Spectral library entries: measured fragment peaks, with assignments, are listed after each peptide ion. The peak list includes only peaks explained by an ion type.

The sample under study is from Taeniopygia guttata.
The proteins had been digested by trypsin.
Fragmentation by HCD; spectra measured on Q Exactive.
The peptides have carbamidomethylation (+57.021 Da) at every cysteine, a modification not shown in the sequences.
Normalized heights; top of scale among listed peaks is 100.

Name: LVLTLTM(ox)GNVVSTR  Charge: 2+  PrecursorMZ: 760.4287
175.119: 4 "y1"
185.165: 85 "a2"
187.144: 19 "LT-28 internal"
197.129: 7 "LT-18 internal"
213.160: 100 "b2"
215.139: 25 "LT internal"
276.169: 5 "y2"
296.197: 6 "VLT-18 internal"
310.213: 15 "LTL-18 internal"
314.209: 4 "VLT internal"
326.244: 14 "b3"
328.223: 6 "LTL internal"
363.199: 31 "y3"
409.281: 27 "b4-18"
427.290: 14 "b4"
462.264: 18 "y4"
675.383: 4 "y6"
732.402: 34 "y7"
815.435: 16 "y8-64"
879.431: 20 "y8"
916.490: 41 "y9-64"
980.484: 58 "y9"
1093.558: 22 "y10"
1130.616: 16 "y11-64"
1194.608: 21 "y11"
1307.703: 4 "y12"
Estimated confidence: 99%

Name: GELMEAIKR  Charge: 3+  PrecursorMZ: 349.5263
84.045: 17 "imm. E-18"
84.081: 17 "imm. K-17"
86.097: 100 "imm. L/I"
102.055: 31 "imm. E"
104.053: 22 "imm. M"
112.087: 2 "imm. R-17"
159.076: 51 "a2"
175.119: 21 "y1"
187.071: 22 "b2"
217.137: 28 "LM-28 internal"
233.094: 6 "ME-28 internal"
245.132: 7 "LM internal"
261.090: 6 "ME internal"
286.187: 2 "y2-17"
303.213: 9 "y2"
374.215: 2 "y6(2+)"
416.296: 7 "y3"
487.334: 21 "y4"
598.365: 2 "y5-18"
616.377: 35 "y5"
747.418: 11 "y6"
Estimated confidence: 99%

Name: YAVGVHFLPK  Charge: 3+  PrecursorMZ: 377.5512
84.081: 29 "imm. K-17"
86.097: 29 "imm. L/I"
110.071: 12 "imm. H"
120.081: 21 "imm. F"
129.102: 26 "y1-18"
130.086: 13 "y1-17"
136.076: 100 "imm. Y"
143.118: 35 "AV-28 internal"
147.113: 23 "y1"
157.097: 3 "VG internal"
171.113: 9 "AV internal"
207.113: 16 "a2"
226.155: 5 "y2-18"
228.134: 5 "AVG internal"
235.107: 8 "b2"
244.165: 15 "y2"
285.135: 3 "HF internal"
294.154: 2 "GVH internal"
357.252: 2 "y3"
398.221: 3 "HFL internal"
441.223: 5 "GVHF internal"
641.381: 4 "y5"
797.457: 5 "y7"
Estimated confidence: 99%

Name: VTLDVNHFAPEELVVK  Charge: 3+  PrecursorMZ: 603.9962
129.102: 28 "y1-18"
130.087: 25 "y1-17"
147.113: 39 "y1"
173.129: 100 "y3(2+)"
183.113: 19 "b2-18"
185.164: 8 "LV-28 internal"
187.144: 27 "TL-28 internal"
201.123: 56 "b2"
213.160: 14 "LV internal"
215.139: 8 "TL internal"
227.103: 5 "PE internal"
246.180: 49 "y2"
252.109: 8 "NH internal"
285.133: 4 "HF internal"
296.195: 4 "b3-18"
330.166: 8 "TLD internal"
345.250: 8 "y3"
356.145: 15 "PEE internal"
429.234: 4 "b4"
458.335: 6 "y4"
466.207: 4 "DVNH internal"
469.233: 6 "PEEL internal"
813.473: 30 "y7"
884.508: 30 "y8"
1031.568: 17 "y9"
1168.641: 5 "y10"
Estimated confidence: 99%

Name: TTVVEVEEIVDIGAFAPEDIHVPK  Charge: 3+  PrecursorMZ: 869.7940
185.092: 74 "b2-18"
203.103: 39 "b2"
226.155: 14 "y2-18"
242.149: 14 "IGA internal"
244.165: 66 "y2"
284.161: 100 "b3-18"
302.171: 37 "b3"
328.187: 30 "VVE internal"
358.158: 21 "EVE internal"
372.175: 14 "EEI internal"
401.239: 15 "b4"
457.227: 16 "VEVE internal"
467.751: 15 "y8(2+)"
471.244: 16 "VEEI internal"
487.202: 17 "EVEE internal"
512.268: 16 "b5-18"
530.279: 15 "b5"
592.272: 21 "PEDIH internal"
691.342: 64 "PEDIHV internal"
934.500: 87 "y8"
1000.515: 15 "b9"
1005.533: 43 "y9"
1152.604: 38 "y10"
1153.594: 16 "y21(2+)"
1223.629: 17 "y11"
1280.665: 74 "y12"
1393.729: 15 "y13"
1508.779: 24 "y14"
1607.819: 16 "y15"
Estimated confidence: 99%